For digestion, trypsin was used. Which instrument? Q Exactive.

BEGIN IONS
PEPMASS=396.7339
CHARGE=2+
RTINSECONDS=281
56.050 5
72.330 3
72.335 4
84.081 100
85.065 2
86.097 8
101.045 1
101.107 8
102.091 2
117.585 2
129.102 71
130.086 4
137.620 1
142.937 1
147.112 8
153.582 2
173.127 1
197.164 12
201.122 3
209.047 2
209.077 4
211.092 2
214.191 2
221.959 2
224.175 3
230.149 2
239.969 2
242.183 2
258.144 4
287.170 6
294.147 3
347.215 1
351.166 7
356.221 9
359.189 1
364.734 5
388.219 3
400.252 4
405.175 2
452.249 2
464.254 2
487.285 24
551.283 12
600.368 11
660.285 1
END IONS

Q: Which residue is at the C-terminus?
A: Lysine, written K.

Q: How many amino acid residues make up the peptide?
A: It contains 7 residues.

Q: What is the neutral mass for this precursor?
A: From (m/z − 1.00728) × 2 we get 791.453 Da.

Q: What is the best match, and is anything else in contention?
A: KISLGM[+15.9949]K
Certainty: 0.99
Alternative assignments: none

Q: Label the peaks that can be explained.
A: 147.112 = y1 +K | 294.147 = y2 +M[+15.9949] | 351.166 = y3 +G | 464.254 = y4 +L | 551.283 = y5 +S | 242.183 = b2 +KI | 129.102 = y1-H2O | 130.086 = y1-NH3 | 230.149 = y2-CH4SO | 287.170 = y3-CH4SO | 400.252 = y4-CH4SO | 487.285 = y5-CH4SO | 600.368 = y6-CH4SO | 224.175 = b2-H2O | 101.107 = a1 | 214.191 = a2 | 364.734 = prec-CH4SO^2 | 388.219 = prec-NH3^2 | 84.081 = imm K-NH3 | 86.097 = imm L/I

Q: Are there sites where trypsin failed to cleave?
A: After K1; 1 in total.

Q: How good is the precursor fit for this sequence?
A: The theoretical value, m/z 396.7360, yields a relative error of -5.4 ppm.